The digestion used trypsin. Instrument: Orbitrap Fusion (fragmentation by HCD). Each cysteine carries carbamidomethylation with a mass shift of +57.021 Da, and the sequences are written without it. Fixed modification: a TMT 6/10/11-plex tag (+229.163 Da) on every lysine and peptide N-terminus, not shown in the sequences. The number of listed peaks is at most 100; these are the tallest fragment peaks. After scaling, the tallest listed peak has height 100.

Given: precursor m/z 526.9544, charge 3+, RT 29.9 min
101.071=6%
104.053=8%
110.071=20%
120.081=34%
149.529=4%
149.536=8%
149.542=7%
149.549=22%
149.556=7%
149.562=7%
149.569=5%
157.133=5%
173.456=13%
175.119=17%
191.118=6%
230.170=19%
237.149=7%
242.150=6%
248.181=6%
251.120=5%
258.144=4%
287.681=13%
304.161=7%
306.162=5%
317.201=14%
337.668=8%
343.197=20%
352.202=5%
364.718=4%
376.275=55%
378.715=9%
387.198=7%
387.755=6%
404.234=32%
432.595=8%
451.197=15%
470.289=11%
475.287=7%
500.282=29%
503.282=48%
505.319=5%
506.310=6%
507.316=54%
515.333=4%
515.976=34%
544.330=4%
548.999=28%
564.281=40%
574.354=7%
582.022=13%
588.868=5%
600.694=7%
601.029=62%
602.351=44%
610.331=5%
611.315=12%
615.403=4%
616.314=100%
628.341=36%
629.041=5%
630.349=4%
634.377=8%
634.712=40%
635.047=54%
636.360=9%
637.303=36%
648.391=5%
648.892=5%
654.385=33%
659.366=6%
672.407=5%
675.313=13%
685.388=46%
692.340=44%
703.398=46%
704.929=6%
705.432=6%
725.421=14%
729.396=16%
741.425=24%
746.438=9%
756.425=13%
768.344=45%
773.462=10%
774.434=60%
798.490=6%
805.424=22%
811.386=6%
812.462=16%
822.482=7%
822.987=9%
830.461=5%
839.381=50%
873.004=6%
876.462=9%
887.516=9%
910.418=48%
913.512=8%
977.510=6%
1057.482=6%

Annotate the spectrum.
175.119: y1
304.161: y2
451.197: y3
564.281: y4
692.340: y5
805.424: y6
876.462: y7
977.510: y8
317.201: b1
503.282: b2
602.351: b3
703.398: b4
774.434: b5
887.516: b6
387.198: y3-CH4SO
500.282: y4-CH4SO
628.341: y5-CH4SO
675.313: y5-NH3
337.668: y5-H2O 2+
741.425: y6-CH4SO
812.462: y7-CH4SO
913.512: y8-CH4SO
685.388: b4-H2O
756.425: b5-H2O
475.287: a2
574.354: a3
746.438: a5
101.071: imm. Q
104.053: imm. M
230.170: intact tag

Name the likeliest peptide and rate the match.
  SWVTALQLM(ox)ER [high, 99%]

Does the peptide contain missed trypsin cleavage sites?
No site was missed.